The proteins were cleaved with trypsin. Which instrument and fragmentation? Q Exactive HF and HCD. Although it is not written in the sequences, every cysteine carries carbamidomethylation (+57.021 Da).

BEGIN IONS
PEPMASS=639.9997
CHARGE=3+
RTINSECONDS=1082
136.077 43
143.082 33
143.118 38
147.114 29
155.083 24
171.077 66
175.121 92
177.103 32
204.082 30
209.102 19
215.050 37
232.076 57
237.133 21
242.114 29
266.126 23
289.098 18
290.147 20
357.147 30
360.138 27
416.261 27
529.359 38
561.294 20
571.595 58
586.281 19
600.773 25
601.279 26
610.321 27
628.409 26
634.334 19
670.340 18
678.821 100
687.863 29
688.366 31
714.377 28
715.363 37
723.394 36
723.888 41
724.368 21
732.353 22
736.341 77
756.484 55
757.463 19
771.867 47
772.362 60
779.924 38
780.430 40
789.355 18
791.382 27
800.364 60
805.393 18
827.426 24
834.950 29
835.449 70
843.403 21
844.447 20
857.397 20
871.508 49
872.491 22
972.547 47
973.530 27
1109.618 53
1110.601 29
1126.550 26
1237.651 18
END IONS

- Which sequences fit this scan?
  ACQLAHQHTDQVIQLR
Match confidence: confident

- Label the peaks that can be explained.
  175.121 (y1) | 204.082 (a2) | 232.076 (b2) | 360.138 (b3) | 416.261 (y3) | 610.321 (y10-H2O++) | 628.409 (y5) | 687.863 (y11++) | 688.366 (y11++ isotope) | 714.377 (y12-H2O++) | 723.394 (y12++) | 756.484 (y6) | 779.924 (y13++) | 780.430 (y13++ isotope) | 834.950 (y14-H2O++) | 835.449 (y14-NH3++) | 871.508 (y7) | 972.547 (y8) | 1109.618 (y9) | 1237.651 (y10)

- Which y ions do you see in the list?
  y1, y3, y5, y6, y7, y8, y9, y10, y11, y12 and y13.

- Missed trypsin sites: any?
  No missed sites.

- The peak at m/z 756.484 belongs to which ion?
  The identity of the m/z 756.484 peak is y6: the last 6 residues (QVIQLR), charge 1+.